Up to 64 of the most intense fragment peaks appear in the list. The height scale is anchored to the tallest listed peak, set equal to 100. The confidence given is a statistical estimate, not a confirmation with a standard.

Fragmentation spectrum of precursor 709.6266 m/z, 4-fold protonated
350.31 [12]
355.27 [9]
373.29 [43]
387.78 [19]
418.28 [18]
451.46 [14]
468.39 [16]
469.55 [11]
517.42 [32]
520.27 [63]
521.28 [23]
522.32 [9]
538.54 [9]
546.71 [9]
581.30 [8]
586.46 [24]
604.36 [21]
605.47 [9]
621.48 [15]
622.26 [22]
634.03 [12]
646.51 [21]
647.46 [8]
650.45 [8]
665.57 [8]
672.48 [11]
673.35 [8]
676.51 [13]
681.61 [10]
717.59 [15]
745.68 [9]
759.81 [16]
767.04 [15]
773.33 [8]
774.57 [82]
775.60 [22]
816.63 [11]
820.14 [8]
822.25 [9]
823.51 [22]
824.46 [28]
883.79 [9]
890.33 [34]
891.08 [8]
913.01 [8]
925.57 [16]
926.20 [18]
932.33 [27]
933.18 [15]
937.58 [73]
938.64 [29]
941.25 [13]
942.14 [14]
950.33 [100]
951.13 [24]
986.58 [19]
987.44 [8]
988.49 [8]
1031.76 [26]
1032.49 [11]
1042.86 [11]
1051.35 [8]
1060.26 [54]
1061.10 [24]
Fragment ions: 373.29 y3 +PTR, 520.27 y4 +F, 621.48 y5 +T, 823.51 y7 +DS, 986.58 y8 +Y, 773.33 y13^2, 950.33 y16^2 +PQE, 1031.76 y17^2 +Y, 1060.26 y18^2 +G, 418.28 b1 +[+304.2054]-L, 517.42 b2 +V, 717.59 b4 +SI, 774.57 b5 +G, 937.58 b6 +Y, 759.81 b11^2, 816.63 b12^2 +N, 890.33 b13^2 +F, 925.57 b14^2 +A, 1051.35 y18-H2O^2, 586.46 b3-H2O, 604.36 b3 or y5-NH3, 521.28 y4 13C, 775.60 b5 13C, 938.64 b6 13C, 987.44 y8 13C
Best match: [+304.2054]-LVSIGYPQELLNFAYDSTFPTR - near certain
Elemental formula: C125[13C]7H199N30[15N]O38
Calculated mass: 2834.4798 Da
Error: -0.9 ppm
Bond coverage: 14 of 21
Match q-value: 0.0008
Observed mass: 2834.477 Da
Stretches of unproven order: S3-I4, P7-E9, D16-S17, P20-R22

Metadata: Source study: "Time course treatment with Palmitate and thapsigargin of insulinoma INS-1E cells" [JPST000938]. The sample was prepared from Rattus rattus. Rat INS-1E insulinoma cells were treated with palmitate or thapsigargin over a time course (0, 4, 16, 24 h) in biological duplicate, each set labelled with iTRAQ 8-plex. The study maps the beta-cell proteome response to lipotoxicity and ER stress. Sample conditions: material: INS-1E insulinoma cells; strain: INS-1E. Digestion protease: trypsin. Instrument: LTQ Orbitrap Velos, CID. MS2 resolution: low (0.5 m/z tolerance).